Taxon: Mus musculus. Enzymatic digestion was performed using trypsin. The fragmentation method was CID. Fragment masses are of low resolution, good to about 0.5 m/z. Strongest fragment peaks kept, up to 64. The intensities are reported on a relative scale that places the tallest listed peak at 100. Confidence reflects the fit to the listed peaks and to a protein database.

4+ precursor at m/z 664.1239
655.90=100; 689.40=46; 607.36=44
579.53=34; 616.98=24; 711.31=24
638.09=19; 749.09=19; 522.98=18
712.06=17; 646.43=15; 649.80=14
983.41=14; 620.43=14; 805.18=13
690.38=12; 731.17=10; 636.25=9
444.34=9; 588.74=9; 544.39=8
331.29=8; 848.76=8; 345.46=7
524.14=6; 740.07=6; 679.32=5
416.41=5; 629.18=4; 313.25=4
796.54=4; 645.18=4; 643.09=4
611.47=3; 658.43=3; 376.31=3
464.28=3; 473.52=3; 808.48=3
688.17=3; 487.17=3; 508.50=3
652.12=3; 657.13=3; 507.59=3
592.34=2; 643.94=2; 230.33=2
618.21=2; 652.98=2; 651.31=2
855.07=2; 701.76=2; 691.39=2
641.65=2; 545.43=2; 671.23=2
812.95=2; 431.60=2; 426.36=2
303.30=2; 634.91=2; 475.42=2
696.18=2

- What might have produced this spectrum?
  1) (+229.16)-APSVETMVLYTGEK(+229.16)PSEK(+229.16) (almost certain)

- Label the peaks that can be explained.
  376.31 y1; 522.98 b8++; 579.53 b9++; 588.74 y6++; 592.34 y3; 616.98 y7++; 689.40 y4; 690.38 y4 13C; 711.31 b11++; 731.17 b12-H2O++; 749.09 y9++; 855.07 y11++; 983.41 b14++

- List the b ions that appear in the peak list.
  b8, b9, b11 and b14.

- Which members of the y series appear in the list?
  y1, y3, y4, y6, y7, y9 and y11.

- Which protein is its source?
  Large ribosomal subunit protein bL32m (Mrpl32, Q9DCI9), residues 150 to 167.